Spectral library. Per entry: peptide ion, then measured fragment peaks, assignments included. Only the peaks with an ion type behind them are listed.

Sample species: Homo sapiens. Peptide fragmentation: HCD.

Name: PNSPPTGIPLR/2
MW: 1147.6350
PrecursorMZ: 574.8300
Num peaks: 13
175.119 13 y1+
184.108 7 a2+
212.104 100 b2+
281.125 6 b3-H2O+
282.108 8 b3-NH3+
299.136 77 b3+
385.258 44 y3+
425.764 10 y8++
466.266 8 PPTGI internal
555.360 9 y5+
753.463 51 y7+
850.516 91 y8+
937.547 47 y9+
Chance of being right: 90%

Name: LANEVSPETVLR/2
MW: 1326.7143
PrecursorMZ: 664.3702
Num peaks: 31
157.135 9 a2+
175.120 5 y1+
185.130 9 b2+
186.089 3 AN internal
216.099 5 NE-CO internal
226.084 6 NE-H2O internal
244.095 19 NE internal
288.205 3 y2+
299.173 11 b3+
315.133 7 ANE internal
325.151 3 NEV-H2O internal
343.164 11 NEV internal
357.714 3 y6++
400.223 4 a4+
411.189 2 b4-NH3+
414.201 4 ANEV internal
428.217 13 b4+
488.323 7 y4+
499.290 4 a5+
510.259 2 b5-NH3+
527.291 3 b5+
697.397 2 y6-NH3+
714.419 50 y6+
783.442 2 y7-H2O+
801.452 100 y7+
900.521 48 y8+
1011.555 2 y9-H2O+
1029.565 13 y9+
1126.582 2 y10-NH3+
1143.609 13 y10+
1214.647 3 y11+
Chance of being right: 99%

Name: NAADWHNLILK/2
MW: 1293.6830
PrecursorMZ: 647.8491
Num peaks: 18
110.071 18 imm. H
129.102 85 y1-H2O+
130.087 68 y1-NH3+
147.113 90 y1+
158.093 71 a2+
186.087 100 b2+
228.135 16 NL internal
257.125 16 b3+
260.197 85 y2+
372.152 21 b4+
373.282 21 y3+
600.408 50 y5+
695.291 20 b6+
737.469 67 y6+
923.548 57 y7+
1035.496 23 b9+
1038.573 47 y8+
1109.605 40 y9+
Chance of being right: 99%

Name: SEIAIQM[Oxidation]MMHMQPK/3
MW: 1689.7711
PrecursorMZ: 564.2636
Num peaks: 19
129.102 29 y1-H2O+
147.113 17 y1+
157.133 48 IA-CO internal
185.129 35 IA internal
189.087 87 a2+
217.082 100 b2+
226.155 11 y2-H2O+
242.150 12 IQ internal
244.165 64 y2+
330.166 18 b3+
503.264 11 y4+
580.742 26 y9-NH3++
589.252 13 y9++
640.323 21 y5+
645.795 17 y10++
681.313 24 y11++
902.402 19 y7+
985.438 18 y8-CH4SO+
1049.439 18 y8+
Chance of being right: 95%

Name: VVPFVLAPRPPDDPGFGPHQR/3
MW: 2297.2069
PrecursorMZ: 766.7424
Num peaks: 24
120.081 3 imm. F
171.149 12 a2+
199.144 4 b2+
217.134 37 PF-CO internal
245.129 52 PF internal
254.161 3 PR internal
344.197 32 VPF internal
448.229 10 y8++
457.282 8 PFVL internal
528.317 6 PFVLA internal
563.291 3 PRPPD internal
594.310 3 y5+
660.310 5 y12++
678.322 16 PRPPDD internal
700.699 6 y19+++
786.887 41 y14++
822.405 35 y15++
878.947 56 y16++
895.453 100 y8+
928.482 41 y17++
1002.019 16 y18++
1010.481 8 y9+
1050.546 21 y19++
1319.618 4 y12+
Chance of being right: 99%

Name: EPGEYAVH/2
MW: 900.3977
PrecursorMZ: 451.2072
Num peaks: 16
102.055 10 a1+
110.071 27 imm. H
136.076 32 imm. Y
156.077 99 y1+
159.077 20 GE-CO internal
187.071 34 GE internal
209.093 100 b2-H2O+
255.146 28 y2+
284.127 6 b3+
326.183 32 y3+
350.133 11 GEY internal
386.686 51 y7++
421.173 14 GEYA internal
489.247 40 y4+
657.301 14 y6-H2O+
675.313 49 y6+
Chance of being right: 99%